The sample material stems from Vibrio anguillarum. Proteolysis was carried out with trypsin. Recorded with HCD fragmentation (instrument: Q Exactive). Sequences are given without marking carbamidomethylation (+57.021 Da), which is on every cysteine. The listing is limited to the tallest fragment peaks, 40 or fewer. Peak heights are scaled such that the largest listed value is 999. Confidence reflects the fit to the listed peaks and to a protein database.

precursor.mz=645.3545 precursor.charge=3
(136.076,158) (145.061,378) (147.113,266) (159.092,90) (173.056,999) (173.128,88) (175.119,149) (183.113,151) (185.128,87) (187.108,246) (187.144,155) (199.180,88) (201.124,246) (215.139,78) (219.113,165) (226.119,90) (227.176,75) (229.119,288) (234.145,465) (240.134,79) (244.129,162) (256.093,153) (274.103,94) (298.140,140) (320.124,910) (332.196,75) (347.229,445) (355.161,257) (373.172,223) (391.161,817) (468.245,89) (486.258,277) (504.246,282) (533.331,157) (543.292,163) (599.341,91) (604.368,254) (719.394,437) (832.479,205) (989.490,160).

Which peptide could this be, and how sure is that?
(carb)-EFALLDKEIIDASVLSK
Confidence: fairly high

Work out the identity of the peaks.
147.113: y(1)
234.145: y(2)
347.229: y(3)
533.331: y(5)
604.368: y(6)
719.394: y(7)
832.479: y(8)
173.056: b(1)
320.124: b(2)
391.161: b(3)
504.246: b(4)
989.490: b(8)
215.139: y(4)-NH3++
145.061: a(1)
173.128: internal-LS-CO
183.113: internal-LS-H2O
185.128: internal-AL
187.108: internal-SV
199.180: internal-LL-CO
201.124: internal-LS
219.113: internal-FA
227.176: internal-LL
229.119: internal-LD
244.129: internal-DK
256.093: internal-DAS-H2O
274.103: internal-DAS
332.196: internal-FAL
355.161: internal-DKE-H2O
373.172: internal-DKE
486.258: internal-LDKE